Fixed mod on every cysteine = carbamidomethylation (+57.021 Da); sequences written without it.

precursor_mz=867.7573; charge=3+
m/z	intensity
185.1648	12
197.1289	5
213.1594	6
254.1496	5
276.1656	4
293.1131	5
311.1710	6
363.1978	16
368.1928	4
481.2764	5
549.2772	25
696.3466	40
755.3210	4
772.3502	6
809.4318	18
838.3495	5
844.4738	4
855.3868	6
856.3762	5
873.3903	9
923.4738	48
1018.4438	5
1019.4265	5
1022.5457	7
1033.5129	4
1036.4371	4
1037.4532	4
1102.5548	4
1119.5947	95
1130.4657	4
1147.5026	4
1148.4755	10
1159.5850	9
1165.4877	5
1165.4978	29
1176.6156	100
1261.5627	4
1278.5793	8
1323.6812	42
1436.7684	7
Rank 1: IVDSNNETYELFGPVNLFWSTR
Conf.: 99%
Monoisotopic mass: 2600.2547 Da | Precursor mass error: -1.8 ppm | Bonds covered: 14 of 21 | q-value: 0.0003 | Source protein: Beclin-1-like protein (ATG6, Q9M367) | Protein positions: 377-398 | Species: Arabidopsis thaliana | Precursor neutral mass: 2600.250 Da
Annotated peaks: 276.1656 [y_2] | 363.1978 [y_3] | 549.2772 [y_4] | 696.3466 [y_5] | 809.4318 [y_6] | 923.4738 [y_7] | 1022.5457 [y_8] | 1119.5947 [y_9] | 1176.6156 [y_10] | 1323.6812 [y_11] | 1436.7684 [y_12] | 213.1594 [b_2] | 772.3502 [b_7] | 873.3903 [b_8] | 1165.4978 [b_10] | 1278.5793 [b_11] | 1159.5850 [y_10-NH3] | 755.3210 [b_7-NH3] | 855.3868 [b_8-H2O] | 856.3762 [b_8-NH3] | 1018.4438 [b_9-H2O] | 1019.4265 [b_9-NH3] | 1148.4755 [b_10-NH3] | 1261.5627 [b_11-NH3] | 185.1648 [a_2] | 197.1289 [int PV] | 254.1496 [int GPV] | 293.1131 [int YE] | 311.1710 [int PVN] | 368.1928 [int GPVN]

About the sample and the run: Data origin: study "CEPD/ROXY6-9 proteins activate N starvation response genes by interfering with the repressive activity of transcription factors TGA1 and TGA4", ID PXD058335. The sample was sourced from Arabidopsis thaliana. Conditions of this sample: strain: Col-0; material: root; treatment: biotin 150 µM, 1 h; extract: streptavidin pull-down of biotinylated proteins. Proteins were subjected to digestion with trypsin. MS/MS acquired on Q Exactive HF. Multiply charged fragments may be listed at their singly charged m/z, since the data were charge-deconvoluted.